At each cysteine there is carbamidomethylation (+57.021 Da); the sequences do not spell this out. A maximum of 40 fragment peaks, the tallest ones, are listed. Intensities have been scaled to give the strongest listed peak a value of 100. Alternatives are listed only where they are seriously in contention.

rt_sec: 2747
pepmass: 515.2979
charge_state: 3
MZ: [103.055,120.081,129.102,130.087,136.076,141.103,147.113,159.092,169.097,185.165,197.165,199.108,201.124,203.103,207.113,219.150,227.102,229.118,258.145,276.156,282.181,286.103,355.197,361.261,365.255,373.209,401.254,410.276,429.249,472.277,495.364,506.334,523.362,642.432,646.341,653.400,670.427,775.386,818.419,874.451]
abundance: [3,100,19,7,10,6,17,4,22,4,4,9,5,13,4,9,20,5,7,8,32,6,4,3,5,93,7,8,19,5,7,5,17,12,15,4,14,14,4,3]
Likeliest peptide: KLPAIFVESSVPEK (99%)
PTMs: none
Molecular formula: C72H118N16O21
Calculated mass: 1542.8657 Da
Precursor mass error: +4.0 ppm
Backbone bonds with an ion: 9 of 13
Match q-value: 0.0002
Protein match: Zinc ABC transporter periplasmic zinc-binding protein (troA, S6A9A4)
Position in protein: 246-259
Fragment matches:
147.113: y(1)
276.156: y(2)
373.209: y(3)
472.277: y(4)
646.341: y(6)
775.386: y(7)
874.451: y(8)
410.276: b(4)
523.362: b(5)
670.427: b(6)
129.102: y(1)-18
130.087: y(1)-17
258.145: y(2)-18
355.197: y(3)-18
506.334: b(5)-17
653.400: b(6)-17
495.364: a(5)
642.432: a(6)
141.103: PA-28 internal
169.097: PA internal
199.108: PE-28 internal
201.124: VE-28 internal
227.102: PE internal
229.118: VE internal
282.181: LPA internal
429.249: PAIF internal
120.081: immonium F

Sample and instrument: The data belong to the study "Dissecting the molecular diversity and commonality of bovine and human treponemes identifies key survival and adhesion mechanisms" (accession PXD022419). Sample details: organism: Treponema pedis; material: cell pellet. Cleaved with trypsin. MS used: Q Exactive.